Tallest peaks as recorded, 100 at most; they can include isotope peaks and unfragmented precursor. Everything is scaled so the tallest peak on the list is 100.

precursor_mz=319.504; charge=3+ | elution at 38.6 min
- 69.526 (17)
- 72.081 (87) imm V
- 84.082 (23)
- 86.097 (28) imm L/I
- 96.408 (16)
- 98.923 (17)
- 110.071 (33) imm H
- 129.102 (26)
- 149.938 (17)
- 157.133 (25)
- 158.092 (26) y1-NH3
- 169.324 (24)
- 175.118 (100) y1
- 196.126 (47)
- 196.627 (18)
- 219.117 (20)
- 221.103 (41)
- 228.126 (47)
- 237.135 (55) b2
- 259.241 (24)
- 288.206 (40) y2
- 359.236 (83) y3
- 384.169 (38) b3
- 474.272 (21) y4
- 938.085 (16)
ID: VHM[+15.9949]VDAIR [0.99]
PTMs: oxidation on M3
Molecular formula: C40H69N13O12S
Share of listed intensity explained: 58%
Bond coverage: 6 of 7
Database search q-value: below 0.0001
From protein: Lysine--tRNA ligase (lysS, Q04LI2)
Residues: 321-328
Precursor neutral mass: 955.490 Da
Order not fixed by the main ion series: V1-H2

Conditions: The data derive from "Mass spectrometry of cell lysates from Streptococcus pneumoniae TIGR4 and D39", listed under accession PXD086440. Species listed for the study: Streptococcus pneumoniae TIGR4 and Streptococcus pneumoniae D39. Proteins were digested with trypsin. The data come from Q Exactive HF.